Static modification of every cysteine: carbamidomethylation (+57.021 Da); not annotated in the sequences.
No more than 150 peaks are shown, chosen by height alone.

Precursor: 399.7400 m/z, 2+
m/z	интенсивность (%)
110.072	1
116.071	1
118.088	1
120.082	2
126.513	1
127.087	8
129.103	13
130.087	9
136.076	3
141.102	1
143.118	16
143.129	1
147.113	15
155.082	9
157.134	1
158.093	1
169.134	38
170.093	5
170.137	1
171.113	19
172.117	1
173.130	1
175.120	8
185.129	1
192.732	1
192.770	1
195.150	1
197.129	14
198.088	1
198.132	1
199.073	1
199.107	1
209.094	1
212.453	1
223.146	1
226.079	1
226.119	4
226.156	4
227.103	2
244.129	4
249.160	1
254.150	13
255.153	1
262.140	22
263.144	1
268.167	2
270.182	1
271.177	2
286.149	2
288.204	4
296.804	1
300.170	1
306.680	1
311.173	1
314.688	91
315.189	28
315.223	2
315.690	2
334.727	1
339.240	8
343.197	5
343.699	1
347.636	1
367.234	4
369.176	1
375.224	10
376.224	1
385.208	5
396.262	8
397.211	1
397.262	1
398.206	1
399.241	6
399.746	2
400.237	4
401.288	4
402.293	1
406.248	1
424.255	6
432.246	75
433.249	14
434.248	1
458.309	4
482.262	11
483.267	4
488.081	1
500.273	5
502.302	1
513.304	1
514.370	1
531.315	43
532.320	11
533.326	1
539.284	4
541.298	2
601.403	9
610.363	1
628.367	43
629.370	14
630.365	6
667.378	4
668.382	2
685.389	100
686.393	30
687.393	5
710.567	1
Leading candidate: LGPVGLDK (0.99)
Molecular formula: C36H63N9O11
Calculated mass: 797.4647 Da
Precursor error: +0.9 ppm
Protein match: T-complex protein 1 subunit alpha (TCP1, P17987)
Protein positions: 36-43
Species: Homo sapiens
Neutral mass: 797.465 Da
Fragment ions:
- y1+ +K, 147.113
- y2+ +D, 262.140
- y3+ +L, 375.224
- y4+ +G, 432.246
- y5+ +V, 531.315
- y6+ +P, 628.367
- y6++, 314.688
- y7+ +G, 685.389
- y7++, 343.197
- b2+ +LG, 171.113
- b3+ +P, 268.167
- b4+ +V, 367.234
- b5+ +G, 424.255
- y1-H2O+, 129.103
- y1-NH3+, 130.087
- y2-H2O+, 244.129
- y5-H2O+, 513.304
- y7-H2O+, 667.378
- b5-H2O+, 406.248
- a2+, 143.118
- a4+, 339.240
- a5+, 396.262
- internal GP-CO, 127.087
- internal GP, 155.082
- internal PV-CO, 169.134
- internal PV, 197.129
- internal GPV, 254.150
- internal VGL, 270.182
- internal GPVG, 311.173
- internal VGLD, 385.208
- internal PVGLD, 482.262
- internal PV-CO isotope, 170.137
- b2+ isotope, 172.117
- internal PV isotope, 198.132
- internal GPV isotope, 255.153
- y2+ isotope, 263.144
- y6++ isotope, 315.189
- y6++ 2nd isotope, 315.690
- y7++ isotope, 343.699
- y3+ isotope, 376.224
- a5+ isotope, 397.262
- y4+ isotope, 433.249
- y4+ 2nd isotope, 434.248
- internal PVGLD isotope, 483.267
- y5+ isotope, 532.320
- y5+ 2nd isotope, 533.326
- y6+ isotope, 629.370
- y7-H2O+ isotope, 668.382
- y7+ isotope, 686.393
- y7+ 2nd isotope, 687.393

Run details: The sample was taken from Homo sapiens. Peptides were fragmented with HCD.